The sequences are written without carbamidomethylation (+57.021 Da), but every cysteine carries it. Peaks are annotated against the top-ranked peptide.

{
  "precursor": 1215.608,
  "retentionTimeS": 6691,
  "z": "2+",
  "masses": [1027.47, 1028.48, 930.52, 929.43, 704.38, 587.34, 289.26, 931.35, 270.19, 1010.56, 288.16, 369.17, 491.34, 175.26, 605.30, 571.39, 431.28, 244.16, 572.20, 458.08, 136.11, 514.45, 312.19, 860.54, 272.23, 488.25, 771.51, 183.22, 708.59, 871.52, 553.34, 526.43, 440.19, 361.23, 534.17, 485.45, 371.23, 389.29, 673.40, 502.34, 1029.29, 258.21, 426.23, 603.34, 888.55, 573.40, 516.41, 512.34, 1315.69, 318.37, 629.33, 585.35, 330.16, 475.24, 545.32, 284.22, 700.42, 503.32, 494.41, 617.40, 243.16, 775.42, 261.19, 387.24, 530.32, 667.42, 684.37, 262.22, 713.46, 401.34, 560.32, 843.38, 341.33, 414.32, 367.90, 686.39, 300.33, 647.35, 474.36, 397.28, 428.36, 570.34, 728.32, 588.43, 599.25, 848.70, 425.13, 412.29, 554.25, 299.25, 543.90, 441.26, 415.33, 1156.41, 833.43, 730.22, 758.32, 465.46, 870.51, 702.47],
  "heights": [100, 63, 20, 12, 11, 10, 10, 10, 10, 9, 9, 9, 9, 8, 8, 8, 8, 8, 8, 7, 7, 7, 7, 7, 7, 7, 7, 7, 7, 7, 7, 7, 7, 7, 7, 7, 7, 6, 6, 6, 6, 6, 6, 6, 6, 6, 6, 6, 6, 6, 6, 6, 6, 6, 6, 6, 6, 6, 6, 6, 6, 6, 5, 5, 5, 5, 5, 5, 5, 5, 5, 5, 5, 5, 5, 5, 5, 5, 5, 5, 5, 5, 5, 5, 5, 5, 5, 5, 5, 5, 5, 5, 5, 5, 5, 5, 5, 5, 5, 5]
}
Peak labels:
175.26 y1 +R
361.23 y2 +W
475.24 y3 +N
603.34 y4 +Q
704.38 y5 +T
833.43 y6 +E
930.52 y7 +P
1027.47 y8 +P
288.16 b3 +GET
387.24 b4 +V
605.30 b6 +AF
775.42 b8 +LG
888.55 b9 +L
585.35 y4-H2O
686.39 y5-H2O
1010.56 y8-NH3
270.19 b3-H2O
369.17 b4-H2O
440.19 b5-H2O
587.34 b6-H2O
700.42 b7-H2O
870.51 b9-H2O
860.54 a9
588.43 b6-H2O iso1
931.35 y7 iso1
1028.48 y8 iso1
Top candidate: GETVAFLGLLDTWPPETQNWR 99%
Bonds covered: 13 of 20
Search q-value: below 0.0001

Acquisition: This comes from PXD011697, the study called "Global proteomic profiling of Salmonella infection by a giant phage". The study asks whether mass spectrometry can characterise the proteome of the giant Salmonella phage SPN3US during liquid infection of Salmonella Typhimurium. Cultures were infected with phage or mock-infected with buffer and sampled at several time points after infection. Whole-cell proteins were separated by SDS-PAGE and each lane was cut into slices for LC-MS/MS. Sample conditions: organism: Salmonella enterica serovar Typhimurium; material: cells; medium: M9CA medium with glucose. The protease here was trypsin. Instrument: Orbitrap Fusion Lumos. Fragment tolerance: 0.5 m/z.